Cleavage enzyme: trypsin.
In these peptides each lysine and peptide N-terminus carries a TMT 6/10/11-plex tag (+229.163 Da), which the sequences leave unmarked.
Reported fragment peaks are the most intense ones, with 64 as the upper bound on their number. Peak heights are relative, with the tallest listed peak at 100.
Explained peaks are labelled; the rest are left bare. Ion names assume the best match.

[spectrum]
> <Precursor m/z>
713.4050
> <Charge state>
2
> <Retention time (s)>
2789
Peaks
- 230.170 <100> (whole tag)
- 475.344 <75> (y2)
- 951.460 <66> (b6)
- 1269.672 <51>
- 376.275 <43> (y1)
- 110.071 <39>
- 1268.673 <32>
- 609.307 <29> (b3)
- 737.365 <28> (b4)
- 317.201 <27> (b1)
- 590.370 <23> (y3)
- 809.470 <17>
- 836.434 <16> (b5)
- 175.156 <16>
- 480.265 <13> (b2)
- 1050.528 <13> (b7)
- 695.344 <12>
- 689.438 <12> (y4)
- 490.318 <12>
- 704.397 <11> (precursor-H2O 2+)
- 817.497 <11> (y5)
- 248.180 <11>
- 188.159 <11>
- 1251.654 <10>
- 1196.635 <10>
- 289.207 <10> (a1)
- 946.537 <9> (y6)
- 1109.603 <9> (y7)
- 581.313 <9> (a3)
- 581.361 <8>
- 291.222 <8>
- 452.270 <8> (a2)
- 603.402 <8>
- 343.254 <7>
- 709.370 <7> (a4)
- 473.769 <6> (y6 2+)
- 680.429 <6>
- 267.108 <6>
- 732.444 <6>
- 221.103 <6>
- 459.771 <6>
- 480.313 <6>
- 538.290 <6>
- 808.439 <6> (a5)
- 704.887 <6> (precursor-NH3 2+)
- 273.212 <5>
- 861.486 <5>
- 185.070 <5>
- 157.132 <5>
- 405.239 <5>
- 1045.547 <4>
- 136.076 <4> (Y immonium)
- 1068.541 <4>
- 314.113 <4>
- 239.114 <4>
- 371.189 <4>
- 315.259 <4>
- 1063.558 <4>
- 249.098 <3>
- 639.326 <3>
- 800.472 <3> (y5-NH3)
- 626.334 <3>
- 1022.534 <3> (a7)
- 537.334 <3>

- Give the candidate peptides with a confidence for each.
  1. SYEQVDVK - 99%